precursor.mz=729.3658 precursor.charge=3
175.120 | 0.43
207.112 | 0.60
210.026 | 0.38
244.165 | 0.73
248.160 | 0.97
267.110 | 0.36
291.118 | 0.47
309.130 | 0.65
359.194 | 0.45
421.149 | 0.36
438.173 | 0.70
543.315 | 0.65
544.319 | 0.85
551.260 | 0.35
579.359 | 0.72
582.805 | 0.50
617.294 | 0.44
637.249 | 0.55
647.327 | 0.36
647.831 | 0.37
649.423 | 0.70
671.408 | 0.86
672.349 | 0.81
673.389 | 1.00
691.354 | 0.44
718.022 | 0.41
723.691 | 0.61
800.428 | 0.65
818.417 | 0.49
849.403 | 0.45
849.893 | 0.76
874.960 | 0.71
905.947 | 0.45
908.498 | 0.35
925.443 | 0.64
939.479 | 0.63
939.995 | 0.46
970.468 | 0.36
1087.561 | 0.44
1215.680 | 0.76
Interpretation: NGHEIKVDEERENFLQTK
Conf.: 0.90
Other contenders: none in contention
Error: -0.4 ppm; Source protein: Large ribosomal subunit protein uL1m (MRPL1, Q9BYD6); Location: 239-256; Protein's organism: Homo sapiens; Neutral mass: 2185.076 Da; Residues the ladder does not order: K6-D8, E10-F14, T17-K18
Annotation: 248.160 (y2) | 672.349 (y16+++) | 874.960 (y14++) | 438.173 (b4) | 309.130 (b3) | 939.479 (y15++) | 723.691 (p-NH3+++) | 582.805 (y9++) | 818.417 (y13++) | 291.118 (b3-H2O) | 905.947 (b15++) | 359.194 (y3-NH3) | 849.403 (b14++) | 691.354 (y17+++) | 647.831 (y10++ iso1) | 421.149 (b4-NH3) | 647.327 (y10++) | 551.260 (b5)

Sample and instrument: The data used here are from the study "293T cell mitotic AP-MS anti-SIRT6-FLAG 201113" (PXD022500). Species sampled: Homo sapiens. Recorded for this sample: strain: HEK293T; material: cells; treatment: paclitaxel (mitotic arrest); time: mitosis; medium: DMEM with 10% fetal bovine serum; extract: anti-FLAG immunoprecipitation, in-gel digest. The protease here was trypsin. Fragmentation was carried out by HCD, with Q Exactive HF as the instrument.